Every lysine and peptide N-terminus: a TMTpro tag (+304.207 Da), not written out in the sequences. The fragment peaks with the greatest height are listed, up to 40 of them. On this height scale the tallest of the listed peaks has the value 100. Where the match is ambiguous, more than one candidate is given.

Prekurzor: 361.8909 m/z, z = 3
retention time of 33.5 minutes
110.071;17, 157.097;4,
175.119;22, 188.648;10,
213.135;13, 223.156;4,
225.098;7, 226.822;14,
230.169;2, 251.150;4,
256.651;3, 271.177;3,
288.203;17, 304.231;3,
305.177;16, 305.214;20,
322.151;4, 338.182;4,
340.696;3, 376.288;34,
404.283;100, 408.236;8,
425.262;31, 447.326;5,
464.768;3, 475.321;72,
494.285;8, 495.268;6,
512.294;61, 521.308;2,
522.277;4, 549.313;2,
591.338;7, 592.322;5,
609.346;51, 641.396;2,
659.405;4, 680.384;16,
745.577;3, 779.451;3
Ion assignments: y1 +R 175.119, y2 +L 288.203, y3 +H 425.262, y3^2 213.135, y4 +S 512.294, y4^2 256.651, y5 +P 609.346, y5^2 305.177, y6 +A 680.384, y6^2 340.696, b1 +V 404.283, b2 +A 475.321, b4 +PS 659.405, y2-NH3 271.177, y3-NH3 408.236, y4-H2O 494.285, y4-NH3 495.268, y5-H2O 591.338, y5-NH3 592.322, b4-H2O 641.396, a1 376.288, a2 447.326, int HL-CO 223.156, int SH 225.098, int HL 251.150, int PSH 322.151, int SHL 338.182, immonium H 110.071, tag ion 305.214
Likeliest peptide: VAPSHLR
Conf.: secure, 99%
Mods: only the fixed ones
Chemical formula: C42[13C]7H83N13[15N]2O12
Monoisotopic mass: 1082.6521 Da
Bonds covered: 6 of 6
Neutral mass: 1082.651 Da
Order not fixed by the main ion series: none

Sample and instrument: The peptides result from digestion with trypsin. MS instrument: Orbitrap Fusion Lumos.